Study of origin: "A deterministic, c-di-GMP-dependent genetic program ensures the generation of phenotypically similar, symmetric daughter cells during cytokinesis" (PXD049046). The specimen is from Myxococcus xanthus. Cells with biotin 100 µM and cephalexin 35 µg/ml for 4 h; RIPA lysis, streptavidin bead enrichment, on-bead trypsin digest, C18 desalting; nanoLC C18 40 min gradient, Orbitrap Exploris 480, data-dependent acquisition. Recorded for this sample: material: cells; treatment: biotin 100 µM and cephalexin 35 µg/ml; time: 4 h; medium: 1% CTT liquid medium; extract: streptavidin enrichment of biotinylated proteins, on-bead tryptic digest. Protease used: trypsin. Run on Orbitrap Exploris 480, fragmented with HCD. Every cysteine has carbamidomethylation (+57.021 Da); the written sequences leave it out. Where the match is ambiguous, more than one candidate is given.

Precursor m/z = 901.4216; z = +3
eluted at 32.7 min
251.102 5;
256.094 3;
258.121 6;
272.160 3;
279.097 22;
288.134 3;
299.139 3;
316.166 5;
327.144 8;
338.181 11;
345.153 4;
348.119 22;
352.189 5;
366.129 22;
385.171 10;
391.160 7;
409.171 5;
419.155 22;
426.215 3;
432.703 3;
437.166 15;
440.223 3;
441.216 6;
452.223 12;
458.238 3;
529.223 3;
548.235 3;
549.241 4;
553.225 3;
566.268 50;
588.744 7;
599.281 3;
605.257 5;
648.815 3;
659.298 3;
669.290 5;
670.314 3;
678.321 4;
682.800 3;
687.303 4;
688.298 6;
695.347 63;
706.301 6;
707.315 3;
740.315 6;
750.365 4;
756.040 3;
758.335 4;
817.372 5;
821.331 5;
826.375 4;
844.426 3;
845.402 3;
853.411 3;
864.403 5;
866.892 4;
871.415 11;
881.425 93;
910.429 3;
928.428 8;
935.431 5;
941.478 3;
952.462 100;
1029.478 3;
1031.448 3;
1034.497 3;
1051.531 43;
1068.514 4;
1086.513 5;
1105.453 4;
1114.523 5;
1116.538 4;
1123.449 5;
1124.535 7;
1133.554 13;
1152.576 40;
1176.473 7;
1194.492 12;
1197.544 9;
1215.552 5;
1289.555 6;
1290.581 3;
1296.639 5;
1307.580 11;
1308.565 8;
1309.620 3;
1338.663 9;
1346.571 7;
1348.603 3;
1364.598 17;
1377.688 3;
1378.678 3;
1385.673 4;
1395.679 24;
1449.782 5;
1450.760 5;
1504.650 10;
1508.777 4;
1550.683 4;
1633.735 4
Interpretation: no confident match
Measured neutral mass: 2701.243 Da